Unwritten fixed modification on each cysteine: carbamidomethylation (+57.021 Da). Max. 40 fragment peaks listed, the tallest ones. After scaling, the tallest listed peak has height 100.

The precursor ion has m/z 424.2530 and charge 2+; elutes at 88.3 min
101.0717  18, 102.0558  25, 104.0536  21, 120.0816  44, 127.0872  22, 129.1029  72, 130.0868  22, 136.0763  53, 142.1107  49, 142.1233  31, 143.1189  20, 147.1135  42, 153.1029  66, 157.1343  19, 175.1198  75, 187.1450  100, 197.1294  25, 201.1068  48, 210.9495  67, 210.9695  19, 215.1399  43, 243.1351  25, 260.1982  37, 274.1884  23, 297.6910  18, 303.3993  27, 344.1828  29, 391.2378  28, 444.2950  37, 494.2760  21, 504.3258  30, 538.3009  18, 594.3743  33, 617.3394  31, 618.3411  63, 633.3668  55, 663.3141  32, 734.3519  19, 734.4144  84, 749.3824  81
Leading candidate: LTELMLK [0.99]
Bonds covered: 6 of 6 | Organism: Drosophila melanogaster
Peak identities:
| m/z | ion |
|---|---|
| 147.1135 | y1 |
| 260.1982 | y2 |
| 391.2378 | y3 |
| 504.3258 | y4 |
| 633.3668 | y5 |
| 734.4144 | y6 |
| 215.1399 | b2 |
| 344.1828 | b3 |
| 129.1029 | y1-H2O |
| 130.0868 | y1-NH3 |
| 197.1294 | b2-H2O |
| 187.1450 | a2 |
| 102.0558 | immonium E |
| 104.0536 | immonium M |

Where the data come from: The origin of the sample is Drosophila melanogaster. Proteolysis: trypsin. MS/MS fragmentation: HCD.